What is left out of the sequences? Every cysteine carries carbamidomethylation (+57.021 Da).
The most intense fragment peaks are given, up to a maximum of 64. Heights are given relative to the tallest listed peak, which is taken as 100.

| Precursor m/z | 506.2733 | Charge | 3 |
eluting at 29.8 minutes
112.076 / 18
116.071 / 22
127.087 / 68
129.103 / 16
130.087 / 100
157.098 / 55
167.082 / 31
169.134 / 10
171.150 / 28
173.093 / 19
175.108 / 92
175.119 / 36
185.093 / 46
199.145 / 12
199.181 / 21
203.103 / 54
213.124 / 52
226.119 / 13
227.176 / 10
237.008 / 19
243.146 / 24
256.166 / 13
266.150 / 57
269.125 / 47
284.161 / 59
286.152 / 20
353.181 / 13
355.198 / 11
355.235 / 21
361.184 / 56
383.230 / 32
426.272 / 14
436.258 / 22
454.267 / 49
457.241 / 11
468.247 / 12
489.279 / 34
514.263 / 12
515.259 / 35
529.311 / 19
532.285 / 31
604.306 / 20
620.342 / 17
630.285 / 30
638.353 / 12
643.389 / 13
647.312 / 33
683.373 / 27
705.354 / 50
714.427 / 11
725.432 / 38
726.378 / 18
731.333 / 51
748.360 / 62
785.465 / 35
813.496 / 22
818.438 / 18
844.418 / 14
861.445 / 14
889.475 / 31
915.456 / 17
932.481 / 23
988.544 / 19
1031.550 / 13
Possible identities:
1. TTPSVVAITDK[Carbamyl]GER (90%)
Modifications: carbamylation on K11 | Calculated mass: 1515.7893 Da | Cleavages seen: 9 of 13 | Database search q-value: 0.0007 | Source protein: Chaperone protein DnaK (dnaK, A0A0S4KWA8) | Organism: Candidatus Nitrospira | Measured neutral mass: 1515.798 Da | Order taken from the database: P3-V5, G12-E13
Interpreted peaks:
112.076 / 18 <unknown>
116.071 / 22 <unknown>
127.087 / 68 <unknown>
129.103 / 16 <unknown>
130.087 / 100 <unknown>
157.098 / 55 <unknown>
167.082 / 31 <unknown>
169.134 / 10 <unknown>
171.150 / 28 <unknown>
173.093 / 19 <unknown>
175.108 / 92 <a2>
175.119 / 36 <y1>
185.093 / 46 <b2-18>
199.145 / 12 <unknown>
199.181 / 21 <unknown>
203.103 / 54 <b2>
213.124 / 52 <unknown>
226.119 / 13 <unknown>
227.176 / 10 <unknown>
237.008 / 19 <unknown>
243.146 / 24 <unknown>
256.166 / 13 <unknown>
266.150 / 57 <int(PSV-18)>
269.125 / 47 <unknown>
284.161 / 59 <int(PSV)>
286.152 / 20 <y2-18>
353.181 / 13 <unknown>
355.198 / 11 <unknown>
355.235 / 21 <unknown>
361.184 / 56 <y3>
383.230 / 32 <int(PSVV)>
426.272 / 14 <unknown>
436.258 / 22 <unknown>
454.267 / 49 <int(PSVVA)>
457.241 / 11 <unknown>
468.247 / 12 <b5-18>
489.279 / 34 <unknown>
514.263 / 12 <unknown>
515.259 / 35 <y4-17>
529.311 / 19 <unknown>
532.285 / 31 <y4>
604.306 / 20 <unknown>
620.342 / 17 <unknown>
630.285 / 30 <y5-17>
638.353 / 12 <b7-18>
643.389 / 13 <unknown>
647.312 / 33 <y5>
683.373 / 27 <unknown>
705.354 / 50 <unknown>
714.427 / 11 <unknown>
725.432 / 38 <unknown>
726.378 / 18 <unknown>
731.333 / 51 <y6-17>
748.360 / 62 <y6>
785.465 / 35 <unknown>
813.496 / 22 <unknown>
818.438 / 18 <unknown>
844.418 / 14 <y7-17>
861.445 / 14 <y7>
889.475 / 31 <unknown>
915.456 / 17 <y8-17>
932.481 / 23 <y8>
988.544 / 19 <unknown>
1031.550 / 13 <y9>

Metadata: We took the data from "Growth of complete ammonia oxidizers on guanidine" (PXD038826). Source organism: Candidatus Nitrospira inopinata. Cleaved with trypsin. The measurements used Q Exactive HF as the mass spectrometer and HCD for fragmentation.